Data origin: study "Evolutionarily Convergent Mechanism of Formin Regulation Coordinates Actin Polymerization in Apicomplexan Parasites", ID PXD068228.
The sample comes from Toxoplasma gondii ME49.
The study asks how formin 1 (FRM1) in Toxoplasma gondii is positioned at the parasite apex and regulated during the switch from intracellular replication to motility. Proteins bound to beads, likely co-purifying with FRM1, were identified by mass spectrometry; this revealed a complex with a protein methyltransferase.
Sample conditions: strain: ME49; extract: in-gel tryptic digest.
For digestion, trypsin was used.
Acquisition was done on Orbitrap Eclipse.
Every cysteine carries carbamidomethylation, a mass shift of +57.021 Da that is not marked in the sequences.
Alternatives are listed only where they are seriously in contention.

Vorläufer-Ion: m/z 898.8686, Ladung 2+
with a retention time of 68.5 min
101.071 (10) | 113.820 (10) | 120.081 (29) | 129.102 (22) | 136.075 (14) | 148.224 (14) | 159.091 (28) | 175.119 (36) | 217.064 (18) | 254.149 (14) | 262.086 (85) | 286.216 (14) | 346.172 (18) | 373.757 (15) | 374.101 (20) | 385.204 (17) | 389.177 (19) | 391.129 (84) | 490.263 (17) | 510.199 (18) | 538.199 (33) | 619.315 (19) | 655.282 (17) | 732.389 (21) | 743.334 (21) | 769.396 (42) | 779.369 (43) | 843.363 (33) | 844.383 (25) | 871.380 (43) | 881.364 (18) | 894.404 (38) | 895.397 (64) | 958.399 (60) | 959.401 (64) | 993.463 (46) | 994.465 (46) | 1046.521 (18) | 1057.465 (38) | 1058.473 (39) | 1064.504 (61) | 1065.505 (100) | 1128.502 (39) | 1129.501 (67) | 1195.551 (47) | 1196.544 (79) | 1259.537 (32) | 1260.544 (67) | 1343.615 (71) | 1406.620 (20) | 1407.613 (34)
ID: M(+15.99)NEFMAVDTSGEFM(+15.99)R
Confidence: 0.99
Modifications: oxidation on M1 and oxidation on M14; Bonds covered: 9 of 14; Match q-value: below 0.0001; From protein: protein-serine/threonine phosphatase (PP2CHN, S8F9U5); Observed mass: 1795.723 Da
Fragment assignments: 120.081 -> F immonium | 175.119 -> y1 | 262.086 -> b2 | 374.101 -> b3-NH3 | 391.129 -> b3 | 510.199 -> a4 | 538.199 -> b4 | 655.282 -> y5 | 779.369 -> y7-CH4SO | 843.363 -> y7 | 958.399 -> y8 | 959.401 -> y8 isotope | 993.463 -> y9-CH4SO | 994.465 -> y9-CH4SO isotope | 1057.465 -> y9 | 1058.473 -> y9 isotope | 1064.504 -> y10-CH4SO | 1128.502 -> y10 | 1259.537 -> y11 | 1406.620 -> y12 | 1407.613 -> y12 isotope